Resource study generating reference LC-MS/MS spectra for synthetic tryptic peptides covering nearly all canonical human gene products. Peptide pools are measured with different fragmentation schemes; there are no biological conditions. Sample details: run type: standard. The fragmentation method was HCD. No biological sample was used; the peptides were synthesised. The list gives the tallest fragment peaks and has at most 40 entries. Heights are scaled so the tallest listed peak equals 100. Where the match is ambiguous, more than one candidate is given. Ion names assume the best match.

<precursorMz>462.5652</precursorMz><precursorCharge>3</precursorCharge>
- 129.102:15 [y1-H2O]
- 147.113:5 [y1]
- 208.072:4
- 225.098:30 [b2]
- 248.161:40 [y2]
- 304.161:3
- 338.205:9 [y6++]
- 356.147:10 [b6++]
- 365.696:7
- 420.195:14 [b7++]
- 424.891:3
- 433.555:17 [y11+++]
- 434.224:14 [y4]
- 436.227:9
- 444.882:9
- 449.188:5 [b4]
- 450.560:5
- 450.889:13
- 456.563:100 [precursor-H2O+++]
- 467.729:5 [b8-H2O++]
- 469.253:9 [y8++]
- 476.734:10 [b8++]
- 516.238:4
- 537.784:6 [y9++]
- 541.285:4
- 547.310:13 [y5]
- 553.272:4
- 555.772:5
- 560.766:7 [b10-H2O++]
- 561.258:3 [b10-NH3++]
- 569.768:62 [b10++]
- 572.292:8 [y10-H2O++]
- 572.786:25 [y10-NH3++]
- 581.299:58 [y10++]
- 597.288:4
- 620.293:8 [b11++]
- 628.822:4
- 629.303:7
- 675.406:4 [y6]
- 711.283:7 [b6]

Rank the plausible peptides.
SHSHFDKLGETK 0.99